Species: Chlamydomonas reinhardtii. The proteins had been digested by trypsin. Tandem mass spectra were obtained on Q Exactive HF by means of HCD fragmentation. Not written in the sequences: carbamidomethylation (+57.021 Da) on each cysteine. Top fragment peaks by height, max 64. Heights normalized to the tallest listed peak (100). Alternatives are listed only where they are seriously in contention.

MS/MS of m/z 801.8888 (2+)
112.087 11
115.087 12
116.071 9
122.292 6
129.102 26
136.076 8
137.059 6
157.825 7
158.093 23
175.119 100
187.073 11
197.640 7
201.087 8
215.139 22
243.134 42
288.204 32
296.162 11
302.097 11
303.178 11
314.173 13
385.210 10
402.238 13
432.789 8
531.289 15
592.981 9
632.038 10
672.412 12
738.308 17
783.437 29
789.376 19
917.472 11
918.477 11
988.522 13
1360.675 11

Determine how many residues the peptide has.
Residues: 14.

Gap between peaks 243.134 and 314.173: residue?
That is a gap of 71.039, so it matches alanine (A) (residue mass 71.037).

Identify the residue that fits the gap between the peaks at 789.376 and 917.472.
The distance between the peaks is 128.096, which fits the residue mass of lysine (K), 128.095.

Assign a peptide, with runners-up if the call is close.
LEADDAAKEEEVQR [0.99]

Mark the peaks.
R-NH3 immonium at 112.087, y1-NH3 at 158.093, y1 at 175.119, int. AD at 187.073, int. EA at 201.087, a2 at 215.139, b2 at 243.134, b3-H2O at 296.162, int. ADD at 302.097, y2 at 303.178, b3 at 314.173, y4 at 531.289, y6 at 789.376, y7 at 917.472, y7 iso1 at 918.477

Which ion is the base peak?
The ion at m/z 175.119 is y1, corresponding to the last residue (R), charge 1+.